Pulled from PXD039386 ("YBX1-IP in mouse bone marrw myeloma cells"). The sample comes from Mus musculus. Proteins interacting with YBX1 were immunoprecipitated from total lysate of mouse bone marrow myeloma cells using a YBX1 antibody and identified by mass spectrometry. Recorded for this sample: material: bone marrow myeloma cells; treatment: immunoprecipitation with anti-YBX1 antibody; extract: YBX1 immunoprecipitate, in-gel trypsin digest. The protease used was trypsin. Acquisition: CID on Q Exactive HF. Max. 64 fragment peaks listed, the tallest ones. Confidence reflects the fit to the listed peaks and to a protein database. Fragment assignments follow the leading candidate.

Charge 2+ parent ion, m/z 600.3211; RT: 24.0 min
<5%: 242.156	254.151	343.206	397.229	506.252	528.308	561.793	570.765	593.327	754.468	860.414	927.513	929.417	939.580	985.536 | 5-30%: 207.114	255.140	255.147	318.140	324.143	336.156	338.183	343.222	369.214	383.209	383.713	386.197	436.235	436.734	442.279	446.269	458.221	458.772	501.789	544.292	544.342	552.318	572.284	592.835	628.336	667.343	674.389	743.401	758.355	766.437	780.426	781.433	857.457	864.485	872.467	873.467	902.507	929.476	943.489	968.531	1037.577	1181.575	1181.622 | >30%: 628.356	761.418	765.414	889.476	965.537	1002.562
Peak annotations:
y5: 628.356
y6: 765.414
y8: 965.537
b5: 572.284
y7: 864.485
y6(2+): 383.209
b3-18: 318.140
a5: 544.292
b3: 336.156
a2: 207.114
b6: 758.355
y4: 442.279
internal TVH: 338.183
y2-17: 255.147
y3: 343.206
Putative peptide: SFTVHWVAPR, confident
Error: +2.4 ppm; Precursor neutral mass: 1198.628 Da; Peptide ends: one end was not made by the enzyme; Residues the ladder does not order: S1-F2, A8-R10